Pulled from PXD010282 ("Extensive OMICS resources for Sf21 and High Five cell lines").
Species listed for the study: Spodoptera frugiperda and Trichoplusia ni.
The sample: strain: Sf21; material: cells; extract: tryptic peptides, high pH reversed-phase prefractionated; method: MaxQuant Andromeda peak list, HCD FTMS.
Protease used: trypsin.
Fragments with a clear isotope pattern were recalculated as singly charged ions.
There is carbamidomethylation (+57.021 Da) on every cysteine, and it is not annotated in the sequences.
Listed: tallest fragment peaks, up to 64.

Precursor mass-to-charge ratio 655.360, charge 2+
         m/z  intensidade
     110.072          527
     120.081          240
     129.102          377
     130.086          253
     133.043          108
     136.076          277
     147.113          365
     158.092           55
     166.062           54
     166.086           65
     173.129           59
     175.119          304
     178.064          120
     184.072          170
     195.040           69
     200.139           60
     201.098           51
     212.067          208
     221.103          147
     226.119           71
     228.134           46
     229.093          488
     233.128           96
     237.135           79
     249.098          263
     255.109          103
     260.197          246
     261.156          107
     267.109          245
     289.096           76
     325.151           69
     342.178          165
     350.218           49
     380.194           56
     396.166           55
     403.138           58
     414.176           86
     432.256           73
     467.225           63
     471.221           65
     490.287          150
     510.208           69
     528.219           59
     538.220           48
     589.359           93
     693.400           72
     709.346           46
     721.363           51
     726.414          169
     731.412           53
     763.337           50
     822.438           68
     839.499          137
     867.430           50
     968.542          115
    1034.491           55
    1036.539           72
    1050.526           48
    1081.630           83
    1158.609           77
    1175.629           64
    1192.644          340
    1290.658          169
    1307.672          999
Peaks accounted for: y1 at 147.11; y2 at 260.20; y4 at 490.29; y5 at 589.36; y6 at 726.41; y7 at 839.50; y8 at 968.54; y9 at 1081.63; b2 at 229.09; b3 at 342.18; b4 at 471.22; b6 at 721.36; b9 at 1050.53; y1-H2O at 129.10; y1-NH3 at 130.09; b2-NH3 at 212.07; b3-NH3 at 325.15; a2 at 201.10; internal LHV at 350.22; internal ELH at 380.19; internal HVTE at 467.23; immonium H at 110.07
Putative peptide: NNLELHVTEIK, very high, 99%
Modified residues: none
Chemical formula: C57H96N16O19
Monoisotopic mass: 1308.7038 Da